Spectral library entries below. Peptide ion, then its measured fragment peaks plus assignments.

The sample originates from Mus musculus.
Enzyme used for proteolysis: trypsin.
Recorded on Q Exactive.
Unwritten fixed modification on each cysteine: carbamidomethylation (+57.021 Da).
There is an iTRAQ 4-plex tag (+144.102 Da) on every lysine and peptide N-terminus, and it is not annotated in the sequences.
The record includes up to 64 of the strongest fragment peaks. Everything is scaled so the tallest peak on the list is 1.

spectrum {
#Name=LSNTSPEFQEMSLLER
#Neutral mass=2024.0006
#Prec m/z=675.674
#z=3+
#MZ, Relative, Annotation
101.071, 0.085, imm(Q)
110.071, 0.066, 
120.081, 1.000, imm(F)
136.076, 0.142, 
145.108, 0.141, tag ion
158.092, 0.073, y(1)-NH3
165.102, 0.113, 
175.119, 0.468, y(1)
182.081, 0.070, 
199.108, 0.229, int PE-CO
227.102, 0.404, int PE
258.109, 0.094, int QE
258.193, 0.127, b(1)
259.108, 0.068, 
276.134, 0.159, int FQ
291.215, 0.134, 
294.181, 0.314, 
304.162, 0.145, y(2)
306.167, 0.127, 
325.150, 0.109, 
345.225, 0.077, b(2)
374.171, 0.090, int PEF
400.220, 0.080, y(3)-NH3
417.245, 0.214, y(3)
444.257, 0.162, 
459.268, 0.282, b(3)
474.768, 0.088, 
494.251, 0.086, y(8)-H2O++
516.289, 0.088, 
530.329, 0.163, y(4)
532.324, 0.071, a(4)
542.305, 0.281, b(4)-H2O
560.317, 0.253, b(4)
562.779, 0.178, 
572.317, 0.181, 
585.311, 0.117, 
603.324, 0.088, 
607.322, 0.109, 
611.327, 0.250, 
617.363, 0.491, y(5)
619.355, 0.113, a(5)
629.338, 0.592, b(5)-H2O
647.349, 0.500, b(5)
655.354, 0.225, 
664.342, 0.331, 
673.364, 0.483, 
703.351, 0.091, 
748.402, 0.587, y(6)
783.417, 0.098, 
811.413, 0.218, 
845.446, 0.085, a(7)
859.435, 0.108, y(7)-H2O
873.443, 0.528, b(7)
877.445, 0.653, y(7)
883.503, 0.065, 
939.469, 0.169, 
966.541, 0.095, 
967.531, 0.075, 
988.475, 0.176, y(8)-NH3
1005.503, 0.341, y(8)
1053.514, 0.159, 
1124.549, 0.194, 
1152.571, 0.188, y(9)
1205.697, 0.077, 
}
Conf.: 99%

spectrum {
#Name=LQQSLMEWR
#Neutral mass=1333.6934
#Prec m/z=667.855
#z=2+
#MZ, Relative, Annotation
110.071, 0.349, 
120.081, 0.354, 
136.076, 0.356, 
145.108, 0.907, tag ion
149.618, 0.087, 
149.640, 0.108, 
158.092, 0.192, y(1)-NH3
159.092, 0.275, imm(W)
163.118, 0.104, 
175.119, 1.000, y(1)
188.152, 0.138, 
211.144, 0.097, 
216.146, 0.236, 
216.183, 0.099, 
230.196, 0.151, a(1)
232.141, 0.151, 
234.124, 0.089, 
244.178, 0.136, 
258.193, 0.280, b(1)
277.145, 0.141, 
288.203, 0.120, 
291.215, 0.305, 
317.194, 0.231, 
333.189, 0.193, 
341.017, 0.154, 
344.172, 0.199, y(2)-NH3
359.028, 0.122, 
361.198, 0.832, y(2)
386.253, 0.166, b(2)
388.230, 0.078, 
404.262, 0.084, 
430.276, 0.535, 
432.257, 0.242, 
436.268, 0.185, 
464.262, 0.237, 
490.239, 0.088, y(3)
503.239, 0.127, 
514.311, 0.143, b(3)
579.326, 0.086, 
583.330, 0.092, b(4)-H2O
601.342, 0.193, b(4)
621.280, 0.094, y(4)
650.341, 0.083, 
659.337, 0.082, parent-NH3++
696.418, 0.125, b(5)-H2O
714.426, 0.160, b(5)
734.362, 0.097, y(5)
746.455, 0.121, 
755.441, 0.319, 
821.397, 0.308, y(6)
902.512, 0.207, 
932.428, 0.096, y(7)-NH3
949.456, 0.313, y(7)
961.546, 0.207, 
974.507, 0.081, b(7)
1001.575, 0.079, 
1029.460, 0.176, 
1057.575, 0.105, 
1059.494, 0.114, y(8)-H2O
1060.487, 0.198, y(8)-NH3
1077.515, 0.608, y(8)
1090.588, 0.260, 
1189.658, 0.520, 
1190.596, 0.816, 
}
Conf.: 99%

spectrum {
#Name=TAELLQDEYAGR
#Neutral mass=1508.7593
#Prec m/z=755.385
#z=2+
#MZ, Relative, Annotation
110.071, 0.227, 
112.087, 0.114, imm(R-NH3)
120.081, 0.095, 
136.076, 0.396, imm(Y)
145.108, 0.676, tag ion
145.114, 0.112, 
158.092, 0.260, y(1)-NH3
163.119, 0.093, 
175.119, 0.820, y(1)
178.212, 0.101, 
215.114, 0.102, y(2)-NH3
218.161, 0.276, a(1)
232.140, 0.242, y(2)
246.156, 0.344, b(1)
255.145, 0.153, 
259.152, 0.143, 
272.171, 0.163, 
273.168, 0.099, 
274.118, 0.118, 
274.152, 0.111, 
286.151, 0.148, y(3)-NH3
291.214, 0.722, 
303.177, 0.142, y(3)
308.173, 0.153, 
317.192, 0.101, b(2)
357.175, 0.114, int LQD
378.226, 0.097, 
379.210, 0.095, 
388.267, 0.203, 
404.209, 0.125, 
406.220, 0.163, 
418.242, 0.210, a(3)
444.257, 0.093, 
446.236, 1.000, b(3)
454.277, 0.097, 
466.239, 0.319, y(4)
478.234, 0.170, 
504.245, 0.249, 
510.249, 0.135, 
531.327, 0.118, a(4)
541.310, 0.097, b(4)-H2O
551.278, 0.155, 
559.320, 0.545, b(4)
577.273, 0.130, y(5)-H2O
595.284, 0.695, y(5)
609.319, 0.111, 
640.353, 0.099, 
650.342, 0.092, 
672.404, 0.134, b(5)
710.314, 0.139, y(6)
820.357, 0.094, y(7)-H2O
838.366, 0.273, y(7)
891.440, 0.124, 
951.453, 0.470, y(8)
960.457, 0.184, 
1064.537, 0.501, y(9)
1087.563, 0.111, 
1157.553, 0.091, 
1193.573, 0.223, y(10)
1201.567, 0.191, 
1264.615, 0.434, y(11)
1321.636, 0.121, 
1364.633, 0.274, 
1365.674, 0.833, 
}
Conf.: 99%

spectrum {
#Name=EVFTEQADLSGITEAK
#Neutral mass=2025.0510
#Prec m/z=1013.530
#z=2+
#MZ, Relative, Annotation
110.071, 0.050, 
120.080, 0.036, imm(F)
138.055, 0.069, 
145.108, 0.240, tag ion
163.118, 0.035, 
168.065, 0.035, 
175.119, 0.047, 
183.149, 0.027, 
201.123, 0.040, int LS
204.087, 0.065, 
218.161, 0.033, 
228.182, 0.052, 
229.118, 0.026, int DL
231.097, 0.045, int TE
231.112, 0.037, 
240.097, 0.043, int EQ-H2O
246.156, 0.398, a(1)
246.192, 0.034, 
258.108, 0.031, int EQ
258.144, 0.040, int LSG
274.152, 1.000, b(1)
291.214, 0.601, y(1)
315.130, 0.056, int QAD
341.182, 0.029, 
345.225, 0.157, a(2)
355.161, 0.036, 
359.155, 0.043, int TEQ
362.252, 0.819, y(2)
372.236, 0.033, 
373.220, 0.763, b(2)
383.192, 0.028, 
426.161, 0.053, 
444.208, 0.028, 
473.284, 0.116, y(3)-H2O
491.294, 0.209, y(3)
492.294, 0.271, a(3)
520.288, 0.464, b(3)
538.309, 0.029, 
545.221, 0.029, 
574.331, 0.039, y(4)-H2O
577.308, 0.059, 
592.343, 0.488, y(4)
603.326, 0.328, b(4)-H2O
621.337, 0.119, b(4)
635.355, 0.029, 
705.431, 0.067, y(5)
706.352, 0.028, 
722.384, 0.056, a(5)
732.368, 0.112, b(5)-H2O
750.379, 0.183, b(5)
762.448, 0.204, y(6)
767.406, 0.102, 
831.467, 0.052, y(7)-H2O
849.480, 0.236, y(7)
878.437, 0.128, b(6)
944.556, 0.027, y(8)-H2O
949.475, 0.053, b(7)
962.564, 0.142, y(8)
1046.485, 0.028, b(8)-H2O
1064.502, 0.131, b(8)
1077.594, 0.097, y(9)
1148.627, 0.093, y(10)
1259.666, 0.047, y(11)-NH3
1506.782, 0.029, y(13)
}
Conf.: 99%

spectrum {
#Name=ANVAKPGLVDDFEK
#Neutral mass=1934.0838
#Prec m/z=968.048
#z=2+
#MZ, Relative, Annotation
101.087, 0.043, 
120.081, 0.049, imm(F)
145.108, 0.588, tag ion
155.081, 0.142, int PG
188.150, 0.102, a(1)
216.146, 0.229, b(1)
228.182, 0.471, 
240.170, 0.035, 
246.193, 0.067, 
249.123, 0.028, 
268.165, 0.221, int PGL
291.215, 1.000, y(1)
301.199, 0.312, 
302.193, 0.076, a(2)
327.215, 0.057, 
330.129, 0.036, int VDD
330.189, 0.877, b(2)
331.173, 0.032, 
339.239, 0.087, 
344.241, 0.129, int AK
367.234, 0.070, int PGLV
370.257, 0.065, int KP
372.236, 0.100, 
401.262, 0.799, a(3)
402.242, 0.164, 
420.257, 0.361, y(2)
427.279, 0.032, int KPG
428.277, 0.056, 
429.258, 0.998, b(3)
436.254, 0.029, 
443.311, 0.064, int VAK
471.304, 0.033, 
472.299, 0.051, a(4)
482.260, 0.153, int PGLVD
500.295, 0.744, b(4)
506.332, 0.041, 
512.370, 0.046, 
531.304, 0.034, 
540.364, 0.058, int VAKP
557.353, 0.081, int NVAK
567.326, 0.908, y(3)
579.276, 0.036, 
583.405, 0.030, 
597.289, 0.100, int PGLVDD
628.390, 0.079, 
682.353, 0.449, y(4)
684.887, 0.043, b(11)++
716.363, 0.047, 
744.356, 0.028, 
744.498, 0.283, a(5)
754.459, 0.050, 
772.493, 0.545, b(5)
797.380, 0.223, y(5)
869.474, 0.048, 
873.400, 0.036, 
891.406, 0.029, 
896.449, 0.116, y(6)
926.568, 0.049, b(7)
940.524, 0.030, 
1009.530, 0.071, y(7)
1019.505, 0.067, 
1066.555, 0.139, y(8)
1145.596, 0.086, y(9)-H2O
1163.607, 0.608, y(9)
}
Conf.: 99%